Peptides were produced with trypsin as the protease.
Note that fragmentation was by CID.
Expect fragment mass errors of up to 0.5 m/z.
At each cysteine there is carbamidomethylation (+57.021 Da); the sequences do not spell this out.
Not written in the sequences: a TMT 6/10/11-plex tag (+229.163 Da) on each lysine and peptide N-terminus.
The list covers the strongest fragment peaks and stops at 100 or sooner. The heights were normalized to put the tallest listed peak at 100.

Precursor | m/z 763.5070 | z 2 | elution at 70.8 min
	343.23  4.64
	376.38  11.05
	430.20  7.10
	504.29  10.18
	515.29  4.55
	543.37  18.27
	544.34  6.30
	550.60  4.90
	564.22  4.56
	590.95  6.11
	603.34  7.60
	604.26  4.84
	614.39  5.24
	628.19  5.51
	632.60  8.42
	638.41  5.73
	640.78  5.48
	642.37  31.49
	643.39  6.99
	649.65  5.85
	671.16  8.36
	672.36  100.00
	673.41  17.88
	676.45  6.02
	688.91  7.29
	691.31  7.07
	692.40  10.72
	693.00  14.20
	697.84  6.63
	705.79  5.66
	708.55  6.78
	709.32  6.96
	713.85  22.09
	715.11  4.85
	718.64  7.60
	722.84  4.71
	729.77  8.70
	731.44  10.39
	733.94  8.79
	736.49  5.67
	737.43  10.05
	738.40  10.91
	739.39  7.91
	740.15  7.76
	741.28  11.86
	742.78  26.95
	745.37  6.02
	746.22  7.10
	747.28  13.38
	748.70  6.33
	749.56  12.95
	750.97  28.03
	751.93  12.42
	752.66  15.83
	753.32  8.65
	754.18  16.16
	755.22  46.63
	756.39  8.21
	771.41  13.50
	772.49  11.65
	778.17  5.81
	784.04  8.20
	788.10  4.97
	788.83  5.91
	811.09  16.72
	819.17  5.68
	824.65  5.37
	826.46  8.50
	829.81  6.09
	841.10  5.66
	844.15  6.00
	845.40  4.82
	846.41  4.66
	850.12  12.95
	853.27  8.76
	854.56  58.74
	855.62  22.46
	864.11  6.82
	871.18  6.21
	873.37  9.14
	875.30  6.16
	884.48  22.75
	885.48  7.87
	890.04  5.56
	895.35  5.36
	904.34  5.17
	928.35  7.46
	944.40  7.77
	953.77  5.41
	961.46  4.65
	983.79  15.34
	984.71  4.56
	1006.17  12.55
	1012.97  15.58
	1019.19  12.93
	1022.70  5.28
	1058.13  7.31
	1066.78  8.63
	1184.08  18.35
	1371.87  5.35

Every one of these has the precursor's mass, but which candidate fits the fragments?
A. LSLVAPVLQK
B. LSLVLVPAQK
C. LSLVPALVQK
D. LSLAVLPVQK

Answer: B
A count of matched b and y ions gives 11 for A, 14 for B, 12 for C and 12 for D.

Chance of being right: 0.99
Peaks accounted for:
343.23,b1+
430.20,b2+
504.29,y2+
515.29,a3+
543.37,b3+
544.34,b3+ isotope
614.39,a4+
642.37,b4+
643.39,b4+ isotope
672.36,y4+
673.41,y4+ isotope
737.43,b5-H2O+
771.41,y5+
854.56,b6+
855.62,b6+ isotope
884.48,y6+
885.48,y6+ isotope
1022.70,b8+